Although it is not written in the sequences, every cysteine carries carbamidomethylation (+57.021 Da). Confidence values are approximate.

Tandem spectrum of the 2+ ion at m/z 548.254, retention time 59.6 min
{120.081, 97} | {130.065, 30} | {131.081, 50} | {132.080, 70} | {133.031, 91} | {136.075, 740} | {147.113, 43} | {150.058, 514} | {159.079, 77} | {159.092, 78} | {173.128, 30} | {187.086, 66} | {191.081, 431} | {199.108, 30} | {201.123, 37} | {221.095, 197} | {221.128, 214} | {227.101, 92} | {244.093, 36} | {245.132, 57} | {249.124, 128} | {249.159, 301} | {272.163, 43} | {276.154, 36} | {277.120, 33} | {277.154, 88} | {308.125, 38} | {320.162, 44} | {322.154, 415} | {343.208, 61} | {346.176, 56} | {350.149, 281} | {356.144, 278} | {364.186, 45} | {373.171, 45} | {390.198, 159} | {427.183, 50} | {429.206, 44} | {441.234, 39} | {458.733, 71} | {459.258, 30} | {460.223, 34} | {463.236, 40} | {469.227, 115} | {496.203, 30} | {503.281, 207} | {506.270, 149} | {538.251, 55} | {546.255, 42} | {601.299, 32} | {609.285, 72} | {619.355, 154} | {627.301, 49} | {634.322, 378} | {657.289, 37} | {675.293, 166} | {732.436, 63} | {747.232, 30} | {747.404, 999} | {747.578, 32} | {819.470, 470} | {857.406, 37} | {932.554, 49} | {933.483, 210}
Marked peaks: 120.081 [imm F], 150.058 [y1], 221.095 [y2], 221.128 [a2], 249.124 [b2], 308.125 [y3], 320.162 [b3], 546.255 [b5], 657.289 [b6-H2O], 675.293 [b6], 857.406 [b8-H2O]
Possible sequences:
* TFAPEEISAM (0.99)
Formula: C48H74N10O17S; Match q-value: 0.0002; Species: Homo sapiens

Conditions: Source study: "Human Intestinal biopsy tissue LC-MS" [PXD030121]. Sample origin: Homo sapiens. Sample conditions: material: colon biopsy tissue; clinical group: severe ulcerative colitis; treatment: none (no infliximab history). The protease here was trypsin. Fragmentation by HCD; spectra measured on Orbitrap Exploris 480.